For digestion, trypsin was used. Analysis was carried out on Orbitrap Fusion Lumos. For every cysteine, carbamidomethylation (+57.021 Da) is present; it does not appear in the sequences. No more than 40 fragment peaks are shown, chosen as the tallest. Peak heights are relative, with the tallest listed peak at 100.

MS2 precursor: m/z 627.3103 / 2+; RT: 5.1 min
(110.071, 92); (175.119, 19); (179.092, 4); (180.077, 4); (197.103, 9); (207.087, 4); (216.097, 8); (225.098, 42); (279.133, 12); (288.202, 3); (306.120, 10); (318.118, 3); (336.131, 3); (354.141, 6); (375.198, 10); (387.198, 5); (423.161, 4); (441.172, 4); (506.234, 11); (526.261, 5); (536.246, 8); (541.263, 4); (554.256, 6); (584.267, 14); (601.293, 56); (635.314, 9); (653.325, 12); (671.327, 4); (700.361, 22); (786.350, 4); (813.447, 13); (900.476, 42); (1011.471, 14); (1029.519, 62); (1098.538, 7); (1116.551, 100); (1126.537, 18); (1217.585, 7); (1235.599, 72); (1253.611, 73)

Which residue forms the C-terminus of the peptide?
R, arginine.

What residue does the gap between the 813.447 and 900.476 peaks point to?
gap=87.029; residue=serine (S); residue mass=87.032

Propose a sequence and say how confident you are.
  HSESLVPEAER	confident

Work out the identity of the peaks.
immonium H (110.071), y1 (175.119), a2 (197.103), b2-H2O (207.087), b2 (225.098), b3-H2O (336.131), b3 (354.141), y3 (375.198), b4-H2O (423.161), b4 (441.172), a5 (526.261), b5-H2O (536.246), b5 (554.256), y5-NH3 (584.267), y5 (601.293), b6-H2O (635.314), b6 (653.325), y6 (700.361), y7 (813.447), y8 (900.476), y9 (1029.519), y10-H2O (1098.538), y10 (1116.551), p (1253.611)

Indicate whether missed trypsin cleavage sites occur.
Missed sites: 0.

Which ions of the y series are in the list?
y1, y3, y5, y6, y7, y8, y9 and y10.

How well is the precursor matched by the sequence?
With a calculated m/z of 627.3097, the error comes to +1.0 ppm.

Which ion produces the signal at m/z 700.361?
m/z 700.361 is identified as y6, representing the last 6 residues (VPEAER), charge 1+.